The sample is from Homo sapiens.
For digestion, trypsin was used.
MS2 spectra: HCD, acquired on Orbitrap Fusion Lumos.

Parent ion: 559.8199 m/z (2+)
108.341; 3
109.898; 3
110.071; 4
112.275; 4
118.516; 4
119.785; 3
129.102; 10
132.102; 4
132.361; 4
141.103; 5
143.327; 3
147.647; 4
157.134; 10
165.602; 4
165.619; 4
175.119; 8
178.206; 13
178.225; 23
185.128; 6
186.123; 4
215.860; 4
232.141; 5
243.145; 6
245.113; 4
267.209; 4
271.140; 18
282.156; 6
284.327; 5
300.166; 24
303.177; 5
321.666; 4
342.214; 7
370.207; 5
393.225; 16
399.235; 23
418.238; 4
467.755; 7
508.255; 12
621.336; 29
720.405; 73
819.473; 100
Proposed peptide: GK(+114.04)VVIDAFR
Confidence: 99%
Modifications: a diglycine remnant of ubiquitin on K2
Molecular formula: C50H83N15O14
Calculated mass: 1117.6244 Da
Precursor mass error: +0.8 ppm
Bonds covered: 6 of 8
Protein match: 26S proteasome non-ATPase regulatory subunit 14 (PSMD14, O00487)
Residues: 153-161
Organism: Homo sapiens
Matched peaks: 175.119: y1+, 282.156: b2-H2O+, 300.166: b2+, 342.214: internal K(+114.04)V, 393.225: y3+, 399.235: b3+, 508.255: y4+, 621.336: y5+, 720.405: y6+, 819.473: y7+